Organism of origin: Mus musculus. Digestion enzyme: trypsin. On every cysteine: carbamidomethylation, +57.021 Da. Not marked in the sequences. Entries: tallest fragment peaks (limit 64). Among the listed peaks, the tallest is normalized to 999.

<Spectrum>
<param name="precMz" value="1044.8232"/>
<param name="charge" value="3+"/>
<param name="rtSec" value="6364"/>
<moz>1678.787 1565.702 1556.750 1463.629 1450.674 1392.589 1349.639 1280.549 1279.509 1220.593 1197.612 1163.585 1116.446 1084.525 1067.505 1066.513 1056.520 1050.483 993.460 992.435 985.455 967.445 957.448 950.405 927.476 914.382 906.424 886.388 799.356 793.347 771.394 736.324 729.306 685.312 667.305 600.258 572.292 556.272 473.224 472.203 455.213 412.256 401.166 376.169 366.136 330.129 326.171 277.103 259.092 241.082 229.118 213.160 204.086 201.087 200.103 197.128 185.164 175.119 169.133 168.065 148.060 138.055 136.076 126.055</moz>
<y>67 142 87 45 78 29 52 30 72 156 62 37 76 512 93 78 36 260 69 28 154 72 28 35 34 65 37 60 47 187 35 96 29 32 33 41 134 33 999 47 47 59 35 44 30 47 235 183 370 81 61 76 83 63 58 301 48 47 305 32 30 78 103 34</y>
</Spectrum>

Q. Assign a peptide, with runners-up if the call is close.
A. AEEAAQENASDYLAIPSENKENSVVPVEE, 99%

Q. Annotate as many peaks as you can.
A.
473.224	y4+
259.092	y2-H2O+
326.171	PVE internal
277.103	y2+
572.292	y5+
136.076	imm. Y
1556.750	y14+
1116.446	b11+
1279.509	b12+
914.382	b9+
201.087	b2+
886.388	a9+
472.203	b5+
330.129	b3+
455.213	y4-H2O+
1463.629	b14+
376.169	y3+
600.258	b6+
401.166	b4+
927.476	y17++
556.272	PSENK internal
685.312	PSENKE internal
148.060	y1+
1392.589	b13+
729.306	b7+

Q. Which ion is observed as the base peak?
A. m/z 473.224 is identified as y4+, representing the last 4 residues (PVEE), charge 1+.